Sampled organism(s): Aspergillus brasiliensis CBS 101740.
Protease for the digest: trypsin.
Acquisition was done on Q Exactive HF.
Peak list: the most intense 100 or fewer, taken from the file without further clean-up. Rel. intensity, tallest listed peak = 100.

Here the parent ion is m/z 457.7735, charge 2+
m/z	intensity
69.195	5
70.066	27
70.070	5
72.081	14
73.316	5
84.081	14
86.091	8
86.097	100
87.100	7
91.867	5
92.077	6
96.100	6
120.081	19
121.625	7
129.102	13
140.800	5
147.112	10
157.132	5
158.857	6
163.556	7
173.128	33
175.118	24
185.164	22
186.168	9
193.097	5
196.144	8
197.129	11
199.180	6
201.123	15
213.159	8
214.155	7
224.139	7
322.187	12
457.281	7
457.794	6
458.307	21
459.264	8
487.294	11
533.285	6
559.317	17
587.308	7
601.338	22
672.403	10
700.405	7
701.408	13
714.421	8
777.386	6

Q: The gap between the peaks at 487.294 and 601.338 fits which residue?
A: With a residue mass of 114.043, asparagine (N) matches the gap of 114.044.

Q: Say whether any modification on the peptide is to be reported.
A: Modifications to report: none.

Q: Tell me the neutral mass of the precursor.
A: First m/z − 1.00728, then × 2: 913.532 Da.

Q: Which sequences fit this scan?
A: {"SLINAGLAR": "95%"}

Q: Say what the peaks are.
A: 86.097 = Imm-L/I, 87.100 = Imm-L/I 13C, 173.128 = a2, 175.118 = y1, 201.123 = b2, 487.294 = y5, 601.338 = y6, 714.421 = y7

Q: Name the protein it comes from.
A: S-adenosylmethionine synthase (ASPBRDRAFT_41640, A0A1L9UQK8), residues 241 to 249.

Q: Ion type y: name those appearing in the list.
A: y1, y5, y6 and y7.

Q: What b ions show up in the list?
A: b2.